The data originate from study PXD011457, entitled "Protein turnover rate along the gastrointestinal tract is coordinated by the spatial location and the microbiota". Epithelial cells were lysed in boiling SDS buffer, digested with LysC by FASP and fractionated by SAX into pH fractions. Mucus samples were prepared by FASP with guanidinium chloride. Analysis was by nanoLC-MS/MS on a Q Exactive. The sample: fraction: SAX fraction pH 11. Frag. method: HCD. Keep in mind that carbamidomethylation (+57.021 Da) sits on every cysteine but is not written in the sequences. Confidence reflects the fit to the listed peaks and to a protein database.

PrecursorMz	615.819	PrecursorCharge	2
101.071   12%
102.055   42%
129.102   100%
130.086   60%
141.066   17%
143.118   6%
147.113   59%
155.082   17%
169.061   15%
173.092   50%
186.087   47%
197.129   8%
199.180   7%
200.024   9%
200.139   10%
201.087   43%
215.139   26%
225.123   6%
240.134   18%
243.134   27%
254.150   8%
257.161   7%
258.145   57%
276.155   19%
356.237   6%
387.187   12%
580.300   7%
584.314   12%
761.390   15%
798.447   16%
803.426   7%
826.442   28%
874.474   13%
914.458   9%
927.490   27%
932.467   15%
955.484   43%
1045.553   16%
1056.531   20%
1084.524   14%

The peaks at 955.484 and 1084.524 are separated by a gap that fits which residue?
That is a gap of 129.040, so it matches glutamate (E) (residue mass 129.043).

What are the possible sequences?
ANIERLEEEK [99%]

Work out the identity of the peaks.
imm(E)	102.055
y1-H2O	129.102
y1-NH3	130.086
y1	147.113
b2-NH3	169.061
b2	186.087
int(IE-CO)	215.139
int(IE-H2O)	225.123
int(IE)	243.134
y2-H2O	258.145
y2	276.155
y3-H2O	387.187
y9^2	580.300
b5	584.314
a7	798.447
y6	803.426
b7	826.442
y7-H2O	914.458
a8	927.490
y7	932.467
b8	955.484
y8	1045.553
a9	1056.531
b9	1084.524

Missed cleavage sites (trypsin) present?
Yes, 1: after R5.

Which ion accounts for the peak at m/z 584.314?
What appears at m/z 584.314 is b5, namely the first 5 residues (ANIER), charge 1+.

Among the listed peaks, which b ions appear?
b2, b5, b7, b8 and b9.

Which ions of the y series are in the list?
y1, y2, y6, y7, y8 and y9.